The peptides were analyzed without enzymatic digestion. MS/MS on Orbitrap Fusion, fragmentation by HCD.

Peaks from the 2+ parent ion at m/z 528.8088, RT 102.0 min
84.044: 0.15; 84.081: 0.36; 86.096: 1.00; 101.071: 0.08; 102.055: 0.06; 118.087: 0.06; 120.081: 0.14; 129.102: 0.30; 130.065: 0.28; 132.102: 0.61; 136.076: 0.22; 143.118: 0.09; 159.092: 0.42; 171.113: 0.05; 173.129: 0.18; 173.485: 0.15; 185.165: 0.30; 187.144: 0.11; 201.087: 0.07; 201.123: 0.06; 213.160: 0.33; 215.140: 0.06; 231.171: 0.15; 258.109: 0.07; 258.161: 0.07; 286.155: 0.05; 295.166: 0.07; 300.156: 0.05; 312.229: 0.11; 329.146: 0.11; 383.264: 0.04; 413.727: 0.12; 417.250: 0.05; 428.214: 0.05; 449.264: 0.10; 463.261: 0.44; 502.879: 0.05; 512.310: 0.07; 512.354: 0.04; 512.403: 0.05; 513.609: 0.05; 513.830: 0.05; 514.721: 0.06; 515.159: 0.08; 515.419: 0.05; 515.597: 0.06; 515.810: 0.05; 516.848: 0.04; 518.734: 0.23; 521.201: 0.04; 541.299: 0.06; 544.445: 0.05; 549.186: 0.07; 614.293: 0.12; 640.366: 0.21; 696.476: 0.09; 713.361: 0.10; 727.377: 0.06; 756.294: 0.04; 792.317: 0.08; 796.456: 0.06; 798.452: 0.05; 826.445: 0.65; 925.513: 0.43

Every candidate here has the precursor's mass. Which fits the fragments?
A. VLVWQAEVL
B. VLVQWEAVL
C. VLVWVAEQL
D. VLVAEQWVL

The answer is D.

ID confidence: very high
Peak labels:
m/z 132.102: y1
m/z 231.171: y2
m/z 417.250: y3
m/z 213.160: b2
m/z 312.229: b3
m/z 383.264: b4
m/z 512.310: b5
m/z 640.366: b6
m/z 826.445: b7
m/z 925.513: b8
m/z 727.377: y6-H2O
m/z 185.165: a2
m/z 798.452: a7
m/z 143.118: int(VA-CO)
m/z 171.113: int(VA)
m/z 201.087: int(AE)
m/z 258.109: int(EQ)
m/z 258.161: int(WV-CO)
m/z 286.155: int(WV)
m/z 300.156: int(VAE)
m/z 329.146: int(AEQ)
m/z 428.214: int(VAEQ)
m/z 84.044: immonium E-H2O
m/z 86.096: immonium L/I
m/z 101.071: immonium Q
m/z 102.055: immonium E
m/z 159.092: immonium W